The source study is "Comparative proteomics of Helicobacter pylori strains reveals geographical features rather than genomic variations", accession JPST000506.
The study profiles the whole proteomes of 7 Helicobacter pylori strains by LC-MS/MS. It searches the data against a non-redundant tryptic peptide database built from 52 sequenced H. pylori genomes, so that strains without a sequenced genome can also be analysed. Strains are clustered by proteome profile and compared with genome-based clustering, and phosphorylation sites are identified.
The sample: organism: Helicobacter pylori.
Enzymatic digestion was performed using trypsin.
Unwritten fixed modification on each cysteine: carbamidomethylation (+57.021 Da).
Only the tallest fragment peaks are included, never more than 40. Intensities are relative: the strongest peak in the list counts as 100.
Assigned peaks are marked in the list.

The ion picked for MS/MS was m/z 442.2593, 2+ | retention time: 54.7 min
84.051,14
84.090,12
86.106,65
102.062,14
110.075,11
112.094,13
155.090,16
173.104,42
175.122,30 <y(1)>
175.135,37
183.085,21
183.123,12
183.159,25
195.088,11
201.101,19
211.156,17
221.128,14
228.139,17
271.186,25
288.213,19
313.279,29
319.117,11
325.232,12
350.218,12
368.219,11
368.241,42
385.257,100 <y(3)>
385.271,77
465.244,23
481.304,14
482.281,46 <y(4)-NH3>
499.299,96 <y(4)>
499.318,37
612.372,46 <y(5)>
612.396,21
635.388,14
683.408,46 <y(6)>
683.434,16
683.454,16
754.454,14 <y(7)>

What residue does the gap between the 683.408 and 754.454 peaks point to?
A difference of 71.046 is observed; it matches alanine (A), residue mass 71.037.

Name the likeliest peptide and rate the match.
EAALNPLR (very high)

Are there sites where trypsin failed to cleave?
No missed sites.

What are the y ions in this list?
y1, y3, y4, y5, y6 and y7.